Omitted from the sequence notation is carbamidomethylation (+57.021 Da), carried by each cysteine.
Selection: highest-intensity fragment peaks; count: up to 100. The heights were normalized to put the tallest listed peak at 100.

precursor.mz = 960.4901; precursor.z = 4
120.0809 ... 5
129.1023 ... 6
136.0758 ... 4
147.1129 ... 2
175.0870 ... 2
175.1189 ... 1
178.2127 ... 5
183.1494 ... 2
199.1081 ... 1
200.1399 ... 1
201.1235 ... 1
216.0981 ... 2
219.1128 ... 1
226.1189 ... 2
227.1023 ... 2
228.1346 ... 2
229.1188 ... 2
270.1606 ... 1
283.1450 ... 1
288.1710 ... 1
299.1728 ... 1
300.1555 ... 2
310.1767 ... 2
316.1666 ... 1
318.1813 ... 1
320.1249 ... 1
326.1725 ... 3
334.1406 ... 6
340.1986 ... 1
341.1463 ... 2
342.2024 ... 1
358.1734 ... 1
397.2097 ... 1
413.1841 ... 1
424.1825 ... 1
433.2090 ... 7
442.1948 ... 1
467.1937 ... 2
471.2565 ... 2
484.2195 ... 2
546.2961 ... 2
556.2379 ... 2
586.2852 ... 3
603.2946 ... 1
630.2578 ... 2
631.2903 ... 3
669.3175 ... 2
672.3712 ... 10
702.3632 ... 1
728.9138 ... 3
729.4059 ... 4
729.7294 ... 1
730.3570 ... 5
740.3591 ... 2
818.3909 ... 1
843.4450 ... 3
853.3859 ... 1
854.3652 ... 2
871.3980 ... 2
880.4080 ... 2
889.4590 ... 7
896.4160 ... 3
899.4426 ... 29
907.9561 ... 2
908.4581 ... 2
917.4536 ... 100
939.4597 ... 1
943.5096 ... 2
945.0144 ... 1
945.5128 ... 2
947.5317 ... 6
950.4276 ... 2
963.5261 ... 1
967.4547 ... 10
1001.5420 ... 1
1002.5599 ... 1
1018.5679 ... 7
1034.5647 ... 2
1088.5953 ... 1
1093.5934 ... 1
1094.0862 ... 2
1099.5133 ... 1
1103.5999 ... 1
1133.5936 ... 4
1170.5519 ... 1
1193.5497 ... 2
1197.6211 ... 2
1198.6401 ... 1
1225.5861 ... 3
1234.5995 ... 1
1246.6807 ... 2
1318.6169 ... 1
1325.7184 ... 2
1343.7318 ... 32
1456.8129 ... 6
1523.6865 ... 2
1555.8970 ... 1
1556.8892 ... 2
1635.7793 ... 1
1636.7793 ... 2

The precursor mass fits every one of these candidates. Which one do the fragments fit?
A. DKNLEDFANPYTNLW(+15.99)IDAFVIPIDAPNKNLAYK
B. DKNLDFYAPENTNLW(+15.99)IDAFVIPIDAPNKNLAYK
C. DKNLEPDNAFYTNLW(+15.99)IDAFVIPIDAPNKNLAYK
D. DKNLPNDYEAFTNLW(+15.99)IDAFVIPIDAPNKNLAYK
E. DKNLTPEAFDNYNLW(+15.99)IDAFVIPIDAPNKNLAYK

B, which is DKNLDFYAPENTNLW(+15.99)IDAFVIPIDAPNKNLAYK.

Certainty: 0.99
Labelled peaks: 120.0809 imm(F), 129.1023 y1-H2O, 136.0758 imm(Y), 147.1129 y1, 226.1189 b2-H2O, 227.1023 b2-NH3, 283.1450 int. APN, 299.1728 int. NLA, 300.1555 int. IDA, 310.1767 y2, 318.1813 int. AFV, 326.1725 int. PID, 334.1406 int. DAF, 340.1986 y9^3, 341.1463 b3-NH3, 358.1734 b3, 397.2097 int. PIDA, 433.2090 int. DAFV, 442.1948 int. PENT, 471.2565 b4, 556.2379 int. PENTN, 586.2852 b5, 669.3175 int. PENTNL, 672.3712 y12^2, 728.9138 y13^2, 729.4059 y13^2 isotope, 818.3909 b14^2, 896.4160 b7, 939.4597 a8, 945.0144 y17^2, 945.5128 y17^2 isotope, 947.5317 y8, 950.4276 b8-NH3, 967.4547 b8, 1018.5679 y9, 1093.5934 y19-H2O^2, 1094.0862 y19-NH3^2, 1133.5936 y10, 1193.5497 b10, 1246.6807 y11, 1325.7184 y12-H2O, 1343.7318 y12, 1456.8129 y13, 1555.8970 y14, 1556.8892 y14 isotope, 1635.7793 b14, 1636.7793 b14 isotope